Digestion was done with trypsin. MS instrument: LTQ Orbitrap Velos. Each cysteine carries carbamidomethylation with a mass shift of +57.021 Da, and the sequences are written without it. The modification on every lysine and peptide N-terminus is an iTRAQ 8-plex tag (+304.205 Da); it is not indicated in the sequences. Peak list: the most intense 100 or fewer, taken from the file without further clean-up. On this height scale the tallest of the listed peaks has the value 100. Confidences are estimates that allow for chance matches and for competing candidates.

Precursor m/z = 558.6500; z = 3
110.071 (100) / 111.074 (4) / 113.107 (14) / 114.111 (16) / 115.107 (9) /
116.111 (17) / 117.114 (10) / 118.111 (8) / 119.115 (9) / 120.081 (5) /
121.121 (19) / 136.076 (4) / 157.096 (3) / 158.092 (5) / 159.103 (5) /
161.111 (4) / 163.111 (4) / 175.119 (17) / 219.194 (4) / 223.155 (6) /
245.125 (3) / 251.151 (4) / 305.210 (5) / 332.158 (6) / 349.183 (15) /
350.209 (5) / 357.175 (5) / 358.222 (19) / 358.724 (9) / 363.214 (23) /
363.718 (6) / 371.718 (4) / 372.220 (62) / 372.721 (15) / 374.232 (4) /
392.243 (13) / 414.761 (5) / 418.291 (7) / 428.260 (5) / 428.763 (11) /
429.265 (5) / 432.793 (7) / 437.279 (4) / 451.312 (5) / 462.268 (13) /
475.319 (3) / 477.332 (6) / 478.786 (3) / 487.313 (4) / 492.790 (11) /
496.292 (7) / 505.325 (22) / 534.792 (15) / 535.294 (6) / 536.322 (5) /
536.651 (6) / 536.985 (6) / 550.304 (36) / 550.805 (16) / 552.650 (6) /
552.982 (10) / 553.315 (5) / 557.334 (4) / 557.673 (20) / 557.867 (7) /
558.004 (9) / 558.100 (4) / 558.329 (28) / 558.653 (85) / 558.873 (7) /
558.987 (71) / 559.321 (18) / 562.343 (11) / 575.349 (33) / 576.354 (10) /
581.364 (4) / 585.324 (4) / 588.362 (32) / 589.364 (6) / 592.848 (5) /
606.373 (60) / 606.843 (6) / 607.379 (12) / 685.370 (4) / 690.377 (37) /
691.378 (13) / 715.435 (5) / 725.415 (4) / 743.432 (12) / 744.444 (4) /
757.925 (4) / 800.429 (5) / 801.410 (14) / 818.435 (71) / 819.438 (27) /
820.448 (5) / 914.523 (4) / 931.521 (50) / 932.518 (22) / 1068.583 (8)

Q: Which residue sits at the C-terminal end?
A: Arginine, R.

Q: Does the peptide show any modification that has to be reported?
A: No, there is none to report.

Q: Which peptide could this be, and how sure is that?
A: SLTHLQDLISSR (0.99)

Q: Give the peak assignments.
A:
* 110.071 = immonium H
* 111.074 = immonium H isotope
* 113.107 = reporter
* 114.111 = reporter
* 115.107 = reporter
* 116.111 = reporter
* 117.114 = reporter
* 118.111 = reporter
* 119.115 = reporter
* 121.121 = reporter
* 158.092 = y(1)-17
* 175.119 = y(1)
* 223.155 = internal HL-28
* 245.125 = y(2)-17
* 251.151 = internal HL
* 305.210 = cleaved tag
* 332.158 = y(3)-17
* 349.183 = y(3)
* 357.175 = internal LQD
* 363.214 = b(4)-18^2+
* 363.718 = b(4)-18^2+ isotope
* 372.220 = b(4)^2+
* 372.721 = b(4)^2+ isotope
* 392.243 = b(1)
* 428.763 = b(5)^2+
* 429.265 = b(5)^2+ isotope
* 462.268 = y(4)
* 477.332 = a(2)
* 487.313 = b(2)-18
* 492.790 = b(6)^2+
* 505.325 = b(2)
* 534.792 = y(9)^2+
* 535.294 = y(9)^2+ isotope
* 550.304 = b(7)^2+
* 550.805 = b(7)^2+ isotope
* 552.650 = prec-18^3+
* 552.982 = prec-17^3+
* 553.315 = prec-17^3+ isotope
* 558.653 = prec^3+
* 558.987 = prec^3+ isotope
* 559.321 = prec^3+ 2nd isotope
* 575.349 = y(5)
* 576.354 = y(5) isotope
* 585.324 = y(10)^2+
* 588.362 = b(3)-18
* 589.364 = b(3)-18 isotope
* 606.373 = b(3)
* 606.843 = b(8)^2+
* 607.379 = b(3) isotope
* 690.377 = y(6)
* 691.378 = y(6) isotope
* 715.435 = a(4)
* 725.415 = b(4)-18
* 743.432 = b(4)
* 800.429 = y(7)-18
* 801.410 = y(7)-17
* 818.435 = y(7)
* 819.438 = y(7) isotope
* 820.448 = y(7) 2nd isotope
* 931.521 = y(8)
* 932.518 = y(8) isotope
* 1068.583 = y(9)

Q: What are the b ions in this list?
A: b1, b2, b3, b4, b5, b6, b7 and b8.

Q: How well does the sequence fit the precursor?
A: From the calculated m/z, 558.6544, an error of -7.9 ppm follows.

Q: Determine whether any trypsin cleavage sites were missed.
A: Zero missed sites.

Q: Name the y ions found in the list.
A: y1, y3, y4, y5, y6, y7, y8, y9 and y10.